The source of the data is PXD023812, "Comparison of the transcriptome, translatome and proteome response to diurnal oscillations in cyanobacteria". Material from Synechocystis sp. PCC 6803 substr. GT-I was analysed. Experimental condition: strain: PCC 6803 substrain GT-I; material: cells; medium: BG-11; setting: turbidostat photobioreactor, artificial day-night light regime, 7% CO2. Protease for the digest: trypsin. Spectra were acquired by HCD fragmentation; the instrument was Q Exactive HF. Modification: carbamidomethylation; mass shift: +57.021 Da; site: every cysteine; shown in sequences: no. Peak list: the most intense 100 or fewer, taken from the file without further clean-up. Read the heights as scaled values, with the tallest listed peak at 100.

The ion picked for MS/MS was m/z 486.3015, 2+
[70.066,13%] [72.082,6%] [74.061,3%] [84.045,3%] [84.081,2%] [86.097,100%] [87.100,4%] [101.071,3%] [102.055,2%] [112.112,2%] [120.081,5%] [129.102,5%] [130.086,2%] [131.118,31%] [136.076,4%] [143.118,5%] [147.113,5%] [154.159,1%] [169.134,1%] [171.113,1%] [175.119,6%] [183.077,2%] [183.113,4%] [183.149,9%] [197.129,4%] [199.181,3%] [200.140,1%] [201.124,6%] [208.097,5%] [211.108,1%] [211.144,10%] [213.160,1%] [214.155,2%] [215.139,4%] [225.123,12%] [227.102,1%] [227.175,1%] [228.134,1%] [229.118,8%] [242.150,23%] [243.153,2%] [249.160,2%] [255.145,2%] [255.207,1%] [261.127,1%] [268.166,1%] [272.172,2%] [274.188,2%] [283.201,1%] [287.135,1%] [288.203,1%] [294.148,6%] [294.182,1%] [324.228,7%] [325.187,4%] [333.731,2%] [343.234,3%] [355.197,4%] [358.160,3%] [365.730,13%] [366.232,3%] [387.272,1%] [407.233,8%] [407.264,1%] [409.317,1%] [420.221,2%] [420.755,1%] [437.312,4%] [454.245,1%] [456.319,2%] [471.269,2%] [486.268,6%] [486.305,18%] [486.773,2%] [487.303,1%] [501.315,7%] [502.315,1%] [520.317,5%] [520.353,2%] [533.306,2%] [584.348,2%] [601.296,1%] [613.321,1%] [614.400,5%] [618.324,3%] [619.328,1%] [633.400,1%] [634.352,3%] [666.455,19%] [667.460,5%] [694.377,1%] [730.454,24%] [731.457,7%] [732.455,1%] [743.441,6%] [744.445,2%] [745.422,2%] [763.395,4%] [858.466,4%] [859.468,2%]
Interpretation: LQPLILM(+15.99)K - very high
Modifications: oxidation on M7; Molecular formula: C45H82N10O11S; Theoretical neutral mass: 970.5885 Da; Error: -0.1 ppm; Bonds covered: 6 of 7; Protein's organism: Synechocystis sp.; Order not fixed by the main ion series: L1-Q2
Assigned peaks:
ion	m/z
y1	147.113
y2	294.148
y3	407.233
y4	520.317
y5	633.400
y6	730.454
y6++	365.730
b2	242.150
y1-H2O	129.102
y1-NH3	130.086
y3-CH4SO	343.234
y4-CH4SO	456.319
y6-CH4SO	666.455
y6-CH4SO++	333.731
b2-NH3	225.123
a2	214.155
precursor++	486.305
internal PL-CO	183.149
internal LI-CO	199.181
internal PL	211.144
internal LI	227.175
internal LM(+15.99)	261.127
internal PLI	324.228
internal PLIL	437.312
internal PLILM(+15.99)	584.348
imm(P)	70.066
imm(Q-NH3)	84.045
imm(K-NH3)	84.081
imm(L/I)	86.097
imm(Q)	101.071
imm(L/I) isotope	87.100
b2 isotope	243.153
y6++ isotope	366.232
y6-CH4SO isotope	667.460
y6 isotope	731.457
y6 2nd isotope	732.455